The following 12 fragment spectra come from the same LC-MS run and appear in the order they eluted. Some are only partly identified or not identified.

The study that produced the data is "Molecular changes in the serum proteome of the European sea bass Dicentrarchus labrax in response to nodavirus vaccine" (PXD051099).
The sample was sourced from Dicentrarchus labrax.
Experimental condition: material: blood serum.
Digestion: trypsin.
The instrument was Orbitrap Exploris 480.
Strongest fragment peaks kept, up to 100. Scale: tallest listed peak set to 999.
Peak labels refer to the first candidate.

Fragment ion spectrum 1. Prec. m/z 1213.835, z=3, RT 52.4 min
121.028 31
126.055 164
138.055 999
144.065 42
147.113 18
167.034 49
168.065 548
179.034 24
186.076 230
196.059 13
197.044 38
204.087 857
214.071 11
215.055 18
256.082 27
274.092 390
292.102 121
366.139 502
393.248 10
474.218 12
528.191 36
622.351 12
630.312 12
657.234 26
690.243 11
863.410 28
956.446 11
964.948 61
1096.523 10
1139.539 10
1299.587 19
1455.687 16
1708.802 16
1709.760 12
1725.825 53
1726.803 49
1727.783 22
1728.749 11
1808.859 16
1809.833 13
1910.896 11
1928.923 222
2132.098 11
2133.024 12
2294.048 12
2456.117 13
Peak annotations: 138.055 (HexNAc fragment oxonium); 204.087 (HexNAc oxonium); 168.065 (HexNAc-2H2O oxonium); 366.139 (HexHexNAc oxonium); 274.092 (NeuAc-H2O oxonium); 186.076 (HexNAc-H2O oxonium); 1928.923 (Y1+); 292.102 (NeuAc oxonium); 964.948 (Y1++); 1725.825 (Y0+); 144.065 (HexNAc fragment oxonium); 528.191 (Hex2HexNAc oxonium); 863.410 (Y0++); 657.234 (HexHexNAcNeuAc oxonium); 147.113 (y_1+); 2456.117 (Y4+); 630.312 (b_7+); 622.351 (y_5+); 2294.048 (Y3+); 474.218 (b_5+); 393.248 (y_3+); 1096.523 (y_9+)
Proposed sequence: LSGTDGVC(+57.02)AN(+1913.68)ETQFVK, 0.90

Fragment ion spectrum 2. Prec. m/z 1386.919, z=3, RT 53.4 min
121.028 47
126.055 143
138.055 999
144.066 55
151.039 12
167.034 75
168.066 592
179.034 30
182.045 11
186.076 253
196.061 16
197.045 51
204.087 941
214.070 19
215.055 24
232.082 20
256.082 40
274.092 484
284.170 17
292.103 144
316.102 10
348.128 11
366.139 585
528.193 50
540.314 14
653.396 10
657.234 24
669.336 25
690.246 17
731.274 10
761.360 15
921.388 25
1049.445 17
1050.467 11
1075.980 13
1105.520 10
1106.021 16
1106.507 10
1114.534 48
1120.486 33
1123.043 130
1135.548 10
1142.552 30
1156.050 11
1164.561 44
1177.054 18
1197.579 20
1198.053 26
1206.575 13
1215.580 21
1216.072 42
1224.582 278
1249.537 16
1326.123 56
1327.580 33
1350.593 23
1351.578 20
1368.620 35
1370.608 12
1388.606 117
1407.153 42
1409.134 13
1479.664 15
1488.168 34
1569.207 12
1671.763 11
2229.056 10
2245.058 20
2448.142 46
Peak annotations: 138.055 (HexNAc fragment oxonium); 204.087 (HexNAc oxonium); 168.066 (HexNAc-2H2O oxonium); 366.139 (HexHexNAc oxonium); 274.092 (NeuAc-H2O oxonium); 1224.582 (Y1++); 186.076 (HexNAc-H2O oxonium); 292.103 (NeuAc oxonium); 1123.043 (Y0++); 1326.123 (Y2++); 144.066 (HexNAc fragment oxonium); 528.193 (Hex2HexNAc oxonium); 2448.142 (Y1+); 1407.153 (Y3++); 1488.168 (Y4++); 1120.486 (y_9+); 921.388 (y_7+); 657.234 (HexHexNAcNeuAc oxonium); 1350.593 (y_11+); 2245.058 (Y0+); 284.170 (y_2+); 1049.445 (y_8+); 1249.537 (y_10+); 761.360 (y_6+); 540.314 (b_5+); 1569.207 (Y5++); 653.396 (b_6+)
Proposed sequence: ALLNQLN(+1913.68)QTEAQC(+57.02)SNFEHK, 0.90

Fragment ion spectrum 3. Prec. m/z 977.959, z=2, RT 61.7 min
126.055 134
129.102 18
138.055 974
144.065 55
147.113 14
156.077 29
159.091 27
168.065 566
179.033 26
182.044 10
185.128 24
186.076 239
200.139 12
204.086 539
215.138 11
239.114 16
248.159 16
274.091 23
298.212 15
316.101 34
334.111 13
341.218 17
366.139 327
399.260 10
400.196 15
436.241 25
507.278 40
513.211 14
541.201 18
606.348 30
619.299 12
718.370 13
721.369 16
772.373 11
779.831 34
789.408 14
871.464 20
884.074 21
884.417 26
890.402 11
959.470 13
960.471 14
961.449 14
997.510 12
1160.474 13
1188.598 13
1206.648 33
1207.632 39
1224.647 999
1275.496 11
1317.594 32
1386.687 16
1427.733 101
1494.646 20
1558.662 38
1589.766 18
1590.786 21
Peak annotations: 1224.647 (Y0+); 138.055 (HexNAc fragment oxonium); 168.065 (HexNAc-2H2O oxonium); 204.086 (HexNAc oxonium); 366.139 (HexHexNAc oxonium); 186.076 (HexNAc-H2O oxonium); 1427.733 (Y1+); 144.065 (HexNAc fragment oxonium); 507.278 (y_5+); 606.348 (y_6+); 436.241 (y_4+); 129.102 (y_1-H2O+); 341.218 (b_3+); 721.369 (y_7+); 248.159 (y_2+); 960.471 (b_9-NH3+); 147.113 (y_1+); 789.408 (b_7+); 959.470 (b_9-H2O+); 718.370 (b_6+); 997.510 (y_9+); 619.299 (b_5+); 200.139 (a_2+); 772.373 (b_7-NH3+)
Proposed sequence: NLLYDVASTTK, carrying O-linked sugar of composition HexNAc2Hex2 (+730.264 Da) at an undetermined site, 0.90

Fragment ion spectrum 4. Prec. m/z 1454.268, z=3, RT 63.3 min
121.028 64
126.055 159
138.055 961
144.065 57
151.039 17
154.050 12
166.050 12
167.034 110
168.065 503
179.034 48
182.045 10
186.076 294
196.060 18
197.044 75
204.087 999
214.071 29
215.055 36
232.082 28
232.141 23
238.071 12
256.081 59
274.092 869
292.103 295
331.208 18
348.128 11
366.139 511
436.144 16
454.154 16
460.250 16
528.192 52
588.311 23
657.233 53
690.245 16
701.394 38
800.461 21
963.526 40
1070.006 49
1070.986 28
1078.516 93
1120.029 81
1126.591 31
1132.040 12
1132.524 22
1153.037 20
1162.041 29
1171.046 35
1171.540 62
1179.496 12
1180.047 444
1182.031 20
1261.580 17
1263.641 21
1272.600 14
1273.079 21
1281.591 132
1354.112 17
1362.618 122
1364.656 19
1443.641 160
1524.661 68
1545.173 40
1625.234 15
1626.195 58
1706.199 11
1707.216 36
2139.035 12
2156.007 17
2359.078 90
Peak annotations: 204.087 (HexNAc oxonium); 138.055 (HexNAc fragment oxonium); 274.092 (NeuAc-H2O oxonium); 366.139 (HexHexNAc oxonium); 168.065 (HexNAc-2H2O oxonium); 1180.047 (Y1++); 292.103 (NeuAc oxonium); 186.076 (HexNAc-H2O oxonium); 1443.641 (Y4++); 1281.591 (Y2++); 1362.618 (Y3++); 1078.516 (Y0++); 2359.078 (Y1+); 1524.661 (Y5++); 144.065 (HexNAc fragment oxonium); 657.233 (HexHexNAcNeuAc oxonium); 528.192 (Hex2HexNAc oxonium); 963.526 (y_8+); 701.394 (y_6+); 1126.591 (y_9+); 232.141 (y_2+); 588.311 (y_5+); 1263.641 (y_10+); 800.461 (y_7+); 331.208 (y_3+); 2156.007 (Y0+); 460.250 (y_4+)
Proposed sequence: FNQN(+2204.77)SSNTHYYVLQEVGR, 0.90

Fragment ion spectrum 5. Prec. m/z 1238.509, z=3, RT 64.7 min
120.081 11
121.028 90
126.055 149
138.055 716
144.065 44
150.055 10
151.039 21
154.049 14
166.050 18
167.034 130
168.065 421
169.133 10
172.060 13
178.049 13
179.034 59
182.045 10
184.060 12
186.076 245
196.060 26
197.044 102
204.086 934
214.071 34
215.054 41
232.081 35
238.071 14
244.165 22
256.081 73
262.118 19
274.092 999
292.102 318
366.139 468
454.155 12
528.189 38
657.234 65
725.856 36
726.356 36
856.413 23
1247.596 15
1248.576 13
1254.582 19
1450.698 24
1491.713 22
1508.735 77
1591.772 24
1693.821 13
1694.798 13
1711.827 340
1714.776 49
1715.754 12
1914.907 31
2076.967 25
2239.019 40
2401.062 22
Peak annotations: nothing assigned
Proposed sequence: none found

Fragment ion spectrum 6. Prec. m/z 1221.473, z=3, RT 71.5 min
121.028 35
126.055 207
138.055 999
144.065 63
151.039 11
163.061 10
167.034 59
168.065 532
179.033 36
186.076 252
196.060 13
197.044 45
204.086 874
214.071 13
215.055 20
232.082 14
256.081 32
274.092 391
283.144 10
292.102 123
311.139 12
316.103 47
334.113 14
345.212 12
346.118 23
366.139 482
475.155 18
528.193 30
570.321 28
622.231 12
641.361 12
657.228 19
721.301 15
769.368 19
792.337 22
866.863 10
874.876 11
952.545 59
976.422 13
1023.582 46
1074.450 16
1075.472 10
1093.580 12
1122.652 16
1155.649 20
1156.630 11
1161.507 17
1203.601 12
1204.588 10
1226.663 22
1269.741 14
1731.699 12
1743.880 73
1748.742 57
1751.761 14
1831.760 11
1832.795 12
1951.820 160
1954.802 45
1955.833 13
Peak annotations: 138.055 (HexNAc fragment oxonium); 204.086 (HexNAc oxonium); 168.065 (HexNAc-2H2O oxonium); 366.139 (HexHexNAc oxonium); 274.092 (NeuAc-H2O oxonium); 186.076 (HexNAc-H2O oxonium); 1951.820 (Y1+); 292.102 (NeuAc oxonium); 144.065 (HexNAc fragment oxonium); 1748.742 (Y0+); 528.193 (Hex2HexNAc oxonium); 769.368 (y_6+); 657.228 (HexHexNAcNeuAc oxonium); 1161.507 (y_10+); 1074.450 (y_9+); 976.422 (Y1++); 311.139 (b_2+); 874.876 (Y0++); 283.144 (a_2+)
Proposed sequence: YFYN(+1913.68)SSSMSC(+57.02)EVFK, 0.90

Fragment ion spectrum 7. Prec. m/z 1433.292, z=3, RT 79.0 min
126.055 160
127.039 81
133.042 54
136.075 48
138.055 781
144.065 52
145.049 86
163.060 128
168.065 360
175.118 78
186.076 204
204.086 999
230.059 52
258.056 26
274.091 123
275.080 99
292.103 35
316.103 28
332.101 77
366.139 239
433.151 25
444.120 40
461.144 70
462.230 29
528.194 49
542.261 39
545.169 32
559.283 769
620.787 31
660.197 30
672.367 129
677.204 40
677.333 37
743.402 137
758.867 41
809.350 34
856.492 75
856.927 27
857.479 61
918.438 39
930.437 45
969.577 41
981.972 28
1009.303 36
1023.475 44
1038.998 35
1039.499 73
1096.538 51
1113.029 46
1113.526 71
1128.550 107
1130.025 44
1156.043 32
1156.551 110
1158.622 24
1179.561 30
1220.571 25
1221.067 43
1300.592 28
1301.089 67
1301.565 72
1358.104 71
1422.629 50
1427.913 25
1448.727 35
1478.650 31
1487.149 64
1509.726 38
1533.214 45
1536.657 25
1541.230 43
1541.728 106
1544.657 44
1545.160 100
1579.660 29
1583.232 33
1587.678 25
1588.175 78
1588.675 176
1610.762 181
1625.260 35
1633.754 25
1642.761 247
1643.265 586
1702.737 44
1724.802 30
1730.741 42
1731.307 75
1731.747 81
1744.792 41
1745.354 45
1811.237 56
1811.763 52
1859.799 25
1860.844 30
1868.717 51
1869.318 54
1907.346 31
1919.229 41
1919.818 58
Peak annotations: 204.086 (HexNAc oxonium); 138.055 (HexNAc fragment oxonium); 1643.265 (Y1++ iso1); 168.065 (HexNAc-2H2O oxonium); 1642.761 (Y1++); 366.139 (HexHexNAc oxonium); 186.076 (HexNAc-H2O oxonium); 1128.550 (y_19++); 1541.728 (Y0++ iso1); 175.118 (y_1+); 144.065 (HexNAc fragment oxonium); 1096.538 (y_19-CH4SO++); 528.194 (Hex2HexNAc oxonium); 136.075 (immonium Y); 930.437 (y_15++); 1023.475 (y_17++); 1541.230 (Y0++); 758.867 (y_12++); 677.333 (y_11++); 809.350 (b_7-NH3+); 620.787 (y_10++); 856.927 (y_14++)
Proposed sequence: AVYYNNTPIADM(+15.99)PVYLFEGESWSSRR with an N-glycan of about 1216 Da, composition not settled, 0.90

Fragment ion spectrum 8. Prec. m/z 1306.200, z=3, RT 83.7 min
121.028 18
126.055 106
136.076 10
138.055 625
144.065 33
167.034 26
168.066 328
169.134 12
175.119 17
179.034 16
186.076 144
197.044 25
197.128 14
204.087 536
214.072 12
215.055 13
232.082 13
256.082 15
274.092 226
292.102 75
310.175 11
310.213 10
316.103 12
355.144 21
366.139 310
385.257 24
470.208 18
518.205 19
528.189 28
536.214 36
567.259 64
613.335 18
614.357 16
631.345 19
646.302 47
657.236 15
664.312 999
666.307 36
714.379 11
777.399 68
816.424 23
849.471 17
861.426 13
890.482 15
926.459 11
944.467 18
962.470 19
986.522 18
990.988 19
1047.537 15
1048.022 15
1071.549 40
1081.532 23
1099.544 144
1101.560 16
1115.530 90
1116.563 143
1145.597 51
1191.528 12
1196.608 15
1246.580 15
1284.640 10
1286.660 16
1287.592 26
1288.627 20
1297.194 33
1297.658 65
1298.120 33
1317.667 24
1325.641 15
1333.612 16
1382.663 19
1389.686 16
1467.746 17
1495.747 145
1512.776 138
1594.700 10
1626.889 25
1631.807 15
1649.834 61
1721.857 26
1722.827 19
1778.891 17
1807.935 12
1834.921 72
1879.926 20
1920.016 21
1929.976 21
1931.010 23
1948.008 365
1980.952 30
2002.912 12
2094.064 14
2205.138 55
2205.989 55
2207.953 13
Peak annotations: nothing assigned
Proposed sequence: none found

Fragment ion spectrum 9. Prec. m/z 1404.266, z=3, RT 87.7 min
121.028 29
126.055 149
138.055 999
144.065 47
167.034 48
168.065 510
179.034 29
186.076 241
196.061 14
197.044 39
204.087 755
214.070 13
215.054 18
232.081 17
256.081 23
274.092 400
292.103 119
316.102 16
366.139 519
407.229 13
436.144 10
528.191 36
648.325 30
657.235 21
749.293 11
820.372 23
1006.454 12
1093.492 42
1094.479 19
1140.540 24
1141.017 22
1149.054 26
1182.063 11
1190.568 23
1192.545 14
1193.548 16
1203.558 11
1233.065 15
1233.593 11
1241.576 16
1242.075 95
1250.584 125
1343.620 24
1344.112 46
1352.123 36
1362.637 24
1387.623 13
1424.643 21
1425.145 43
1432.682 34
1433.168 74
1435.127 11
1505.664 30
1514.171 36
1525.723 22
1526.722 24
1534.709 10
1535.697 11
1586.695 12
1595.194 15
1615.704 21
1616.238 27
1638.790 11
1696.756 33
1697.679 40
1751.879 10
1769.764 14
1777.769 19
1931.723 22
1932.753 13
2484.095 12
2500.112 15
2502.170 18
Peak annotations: 138.055 (HexNAc fragment oxonium); 204.087 (HexNAc oxonium); 366.139 (HexHexNAc oxonium); 168.065 (HexNAc-2H2O oxonium); 274.092 (NeuAc-H2O oxonium); 186.076 (HexNAc-H2O oxonium); 1250.584 (Y1++); 292.103 (NeuAc oxonium); 1433.168 (Y3++); 144.065 (HexNAc fragment oxonium); 1093.492 (y_9+); 528.191 (Hex2HexNAc oxonium); 1352.123 (Y2++); 1514.171 (Y4++); 648.325 (y_5+); 1149.054 (Y0++); 1362.637 (y_12+); 1526.722 (y_13+ iso1); 820.372 (y_7+); 1525.723 (y_13+); 657.235 (HexHexNAcNeuAc oxonium); 1193.548 (y_10+ iso1); 1595.194 (Y5++); 1192.545 (y_10+); 1006.454 (y_8+); 1638.790 (y_14+); 1751.879 (y_15+)
Proposed sequence: QN(+1913.68)STDIIYGLVSWGDQC(+57.02)GRK, 0.90

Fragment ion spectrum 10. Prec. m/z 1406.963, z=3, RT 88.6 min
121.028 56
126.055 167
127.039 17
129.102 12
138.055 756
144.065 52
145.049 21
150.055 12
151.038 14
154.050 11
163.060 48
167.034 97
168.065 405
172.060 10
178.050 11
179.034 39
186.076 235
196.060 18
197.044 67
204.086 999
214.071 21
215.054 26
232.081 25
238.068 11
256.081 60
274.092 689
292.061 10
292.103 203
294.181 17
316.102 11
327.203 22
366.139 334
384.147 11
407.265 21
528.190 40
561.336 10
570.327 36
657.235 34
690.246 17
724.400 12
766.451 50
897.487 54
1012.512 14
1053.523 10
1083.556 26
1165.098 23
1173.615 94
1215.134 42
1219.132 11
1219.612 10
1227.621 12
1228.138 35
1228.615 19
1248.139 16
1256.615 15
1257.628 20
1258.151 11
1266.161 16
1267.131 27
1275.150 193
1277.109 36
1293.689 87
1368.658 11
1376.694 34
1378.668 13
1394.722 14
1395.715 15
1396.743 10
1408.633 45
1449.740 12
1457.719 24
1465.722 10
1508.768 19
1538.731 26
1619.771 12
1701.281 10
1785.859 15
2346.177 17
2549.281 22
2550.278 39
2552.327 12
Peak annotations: 204.086 (HexNAc oxonium); 138.055 (HexNAc fragment oxonium); 274.092 (NeuAc-H2O oxonium); 168.065 (HexNAc-2H2O oxonium); 366.139 (HexHexNAc oxonium); 186.076 (HexNAc-H2O oxonium); 292.103 (NeuAc oxonium); 1275.150 (Y1++); 1173.615 (Y0++); 1293.689 (y_11+); 897.487 (y_7+); 144.065 (HexNAc fragment oxonium); 766.451 (y_6+); 528.190 (Hex2HexNAc oxonium); 2550.278 (Y1+ iso1); 570.327 (y_4+); 657.235 (HexHexNAcNeuAc oxonium); 1376.694 (Y2++); 1083.556 (y_9+); 1538.731 (Y4++); 1457.719 (Y3++); 2549.281 (Y1+); 407.265 (y_3+); 1508.768 (y_13+); 294.181 (y_2+); 2346.177 (Y0+); 1785.859 (y_15+); 1395.715 (y_12+ iso1); 1012.512 (y_8+); 1394.722 (y_12+); 724.400 (b_6+); 1619.771 (Y5++); 129.102 (y_1-H2O+); 1449.740 (b_13+); 1053.523 (b_9+); 561.336 (b_5+)
Proposed sequence: VKAVYYN(+1872.65)NTPIADMPVYLFK, 0.90

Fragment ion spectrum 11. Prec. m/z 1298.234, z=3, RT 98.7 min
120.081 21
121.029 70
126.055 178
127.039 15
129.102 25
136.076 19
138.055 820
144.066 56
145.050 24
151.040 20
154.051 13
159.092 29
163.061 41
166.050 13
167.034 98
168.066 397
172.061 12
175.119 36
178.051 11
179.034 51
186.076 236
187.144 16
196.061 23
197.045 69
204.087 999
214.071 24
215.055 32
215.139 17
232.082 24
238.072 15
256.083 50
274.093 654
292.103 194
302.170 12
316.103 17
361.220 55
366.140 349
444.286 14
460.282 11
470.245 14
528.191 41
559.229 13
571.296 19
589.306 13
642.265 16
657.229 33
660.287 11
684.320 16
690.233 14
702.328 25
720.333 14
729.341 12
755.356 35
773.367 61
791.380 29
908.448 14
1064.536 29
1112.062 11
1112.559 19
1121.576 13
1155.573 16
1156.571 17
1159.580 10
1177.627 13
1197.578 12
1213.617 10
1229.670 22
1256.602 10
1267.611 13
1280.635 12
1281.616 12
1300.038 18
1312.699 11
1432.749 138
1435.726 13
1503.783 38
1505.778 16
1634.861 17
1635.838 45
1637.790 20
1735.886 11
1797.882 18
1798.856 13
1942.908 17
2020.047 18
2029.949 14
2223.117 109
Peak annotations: 204.087 (HexNAc oxonium); 138.055 (HexNAc fragment oxonium); 274.093 (NeuAc-H2O oxonium); 168.066 (HexNAc-2H2O oxonium); 366.140 (HexHexNAc oxonium); 186.076 (HexNAc-H2O oxonium); 292.103 (NeuAc oxonium); 2223.117 (Y1+); 773.367 (b_7-H2O+); 144.066 (HexNAc fragment oxonium); 361.220 (y_3+); 528.191 (Hex2HexNAc oxonium); 175.119 (y_1+); 657.229 (HexHexNAcNeuAc oxonium); 159.092 (immonium W); 791.380 (b_7+); 702.328 (b_6-H2O+); 1229.670 (y_12+); 571.296 (b_5-H2O+); 1112.559 (Y1++ iso1); 2020.047 (Y0+); 215.139 (b_2+); 187.144 (a_2+); 470.245 (b_4-H2O+); 720.333 (b_6+); 589.306 (b_5+); 302.170 (b_3+); 460.282 (y_4+); 1112.062 (Y1++); 1213.617 (Y2++); 1159.580 (b_11+)
Proposed sequence: TLSWTMAPSALGVMN(+1872.65)VSVR, 0.90

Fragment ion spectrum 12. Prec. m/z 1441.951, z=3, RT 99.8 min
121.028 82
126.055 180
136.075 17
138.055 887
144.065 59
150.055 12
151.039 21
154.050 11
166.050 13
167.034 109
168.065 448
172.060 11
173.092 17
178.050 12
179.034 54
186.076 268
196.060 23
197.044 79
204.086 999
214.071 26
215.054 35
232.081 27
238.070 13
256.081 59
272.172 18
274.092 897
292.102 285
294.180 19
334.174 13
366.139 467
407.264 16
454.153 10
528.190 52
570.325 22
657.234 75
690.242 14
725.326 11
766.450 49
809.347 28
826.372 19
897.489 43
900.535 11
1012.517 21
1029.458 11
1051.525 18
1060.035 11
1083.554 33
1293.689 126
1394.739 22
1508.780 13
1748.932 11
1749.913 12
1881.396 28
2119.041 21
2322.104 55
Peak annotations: nothing assigned
Proposed sequence: not identified